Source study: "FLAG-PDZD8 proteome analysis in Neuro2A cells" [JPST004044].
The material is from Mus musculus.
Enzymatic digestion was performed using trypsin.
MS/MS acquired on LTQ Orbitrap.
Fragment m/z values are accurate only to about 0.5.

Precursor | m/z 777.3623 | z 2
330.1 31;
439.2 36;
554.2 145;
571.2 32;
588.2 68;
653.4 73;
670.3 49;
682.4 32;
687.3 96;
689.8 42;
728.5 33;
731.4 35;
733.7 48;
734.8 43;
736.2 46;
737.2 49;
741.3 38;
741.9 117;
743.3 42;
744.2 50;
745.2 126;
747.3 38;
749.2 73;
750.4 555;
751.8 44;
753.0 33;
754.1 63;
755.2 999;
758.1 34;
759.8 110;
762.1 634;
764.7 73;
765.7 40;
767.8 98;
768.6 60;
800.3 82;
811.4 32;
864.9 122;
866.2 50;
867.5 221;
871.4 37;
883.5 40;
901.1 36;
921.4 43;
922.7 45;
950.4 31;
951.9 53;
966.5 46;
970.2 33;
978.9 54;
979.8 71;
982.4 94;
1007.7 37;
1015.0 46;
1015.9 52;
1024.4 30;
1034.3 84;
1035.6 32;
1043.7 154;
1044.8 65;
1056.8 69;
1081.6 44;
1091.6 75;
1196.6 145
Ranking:
1) (+57.02)-NWDDVLTVDYTR: 70%
Precursor neutral mass: 1552.710 Da
Explained peaks: 330.1 -> a2, 439.2 -> y3, 554.2 -> y4, 571.2 -> b4-NH3, 588.2 -> b4, 653.4 -> y5, 670.3 -> b5-NH3, 687.3 -> b5, 800.3 -> b6, 867.5 -> y7, 883.5 -> b7-H2O, 966.5 -> y8, 982.4 -> b8-H2O, 1081.6 -> y9, 1196.6 -> y10